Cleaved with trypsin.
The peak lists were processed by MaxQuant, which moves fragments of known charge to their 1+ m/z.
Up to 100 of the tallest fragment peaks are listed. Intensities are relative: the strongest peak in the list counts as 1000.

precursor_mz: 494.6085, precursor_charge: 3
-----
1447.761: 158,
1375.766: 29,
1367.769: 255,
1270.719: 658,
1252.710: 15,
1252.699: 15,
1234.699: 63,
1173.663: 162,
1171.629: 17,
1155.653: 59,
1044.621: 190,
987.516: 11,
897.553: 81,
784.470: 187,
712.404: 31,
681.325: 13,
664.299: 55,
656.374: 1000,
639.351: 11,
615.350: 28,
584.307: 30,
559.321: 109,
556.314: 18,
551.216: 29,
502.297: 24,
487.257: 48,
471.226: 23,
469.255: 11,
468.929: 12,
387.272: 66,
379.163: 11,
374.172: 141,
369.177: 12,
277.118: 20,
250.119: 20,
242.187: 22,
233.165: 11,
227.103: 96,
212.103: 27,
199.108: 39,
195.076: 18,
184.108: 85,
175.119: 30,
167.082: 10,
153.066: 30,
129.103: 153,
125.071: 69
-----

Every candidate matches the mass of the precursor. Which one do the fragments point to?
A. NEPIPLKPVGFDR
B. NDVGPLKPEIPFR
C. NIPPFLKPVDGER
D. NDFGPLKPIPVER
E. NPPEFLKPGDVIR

Option E.

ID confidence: firm
Peak labels: 175.119 -> y1, 184.108 -> a2, 195.076 -> b2-NH3, 199.108 -> internal PE-CO, 212.103 -> b2, 227.103 -> internal PE, 242.187 -> internal LK, 277.118 -> internal EF, 369.177 -> internal PGDV, 374.172 -> internal PEF, 387.272 -> y3, 471.226 -> internal PPEF, 487.257 -> internal PEFL, 502.297 -> y4, 559.321 -> y5, 584.307 -> internal PPEFL, 615.350 -> internal PEFLK, 639.351 -> y6-NH3, 656.374 -> y6, 681.325 -> b6-NH3, 712.404 -> internal PPEFLK, 784.470 -> y7, 897.553 -> y8, 1044.621 -> y9, 1155.653 -> y10-H2O, 1173.663 -> y10, 1252.710 -> y11-H2O, 1270.719 -> y11, 1367.769 -> y12